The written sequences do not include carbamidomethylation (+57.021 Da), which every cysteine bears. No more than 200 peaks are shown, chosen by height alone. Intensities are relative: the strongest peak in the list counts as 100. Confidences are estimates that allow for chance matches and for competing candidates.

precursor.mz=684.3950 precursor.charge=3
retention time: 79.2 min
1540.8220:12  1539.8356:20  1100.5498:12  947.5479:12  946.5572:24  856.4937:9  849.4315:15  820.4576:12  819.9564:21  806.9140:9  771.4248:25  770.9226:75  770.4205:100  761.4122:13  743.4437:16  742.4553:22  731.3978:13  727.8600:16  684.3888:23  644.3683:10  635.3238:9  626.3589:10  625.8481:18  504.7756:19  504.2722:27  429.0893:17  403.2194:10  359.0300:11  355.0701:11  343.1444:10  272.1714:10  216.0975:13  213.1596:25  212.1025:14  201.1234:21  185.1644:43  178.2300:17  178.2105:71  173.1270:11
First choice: IVTVVPQDTK[GG]LVLQMPR
Assignment confidence: very likely, 90%
Intensity explained: 43%; Backbone bonds with an ion: 5 of 16; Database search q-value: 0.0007; Precursor neutral mass: 2050.163 Da
Peak labels:
* 272.17 = y2+ +PR
* 403.22 = y3+ +M
* 1539.84 = y12+
* 770.42 = y12++
* 819.96 = y13++ +V
* 213.16 = b2+ +IV
* 761.41 = y12-H2O++
* 185.16 = a2+
* 770.92 = y12++ isotope
* 771.42 = y12++ 2nd isotope
* 820.46 = y13++ isotope

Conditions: Source species: Homo sapiens. The proteins underwent trypsin digestion. Which instrument and fragmentation? Orbitrap Fusion Lumos and HCD.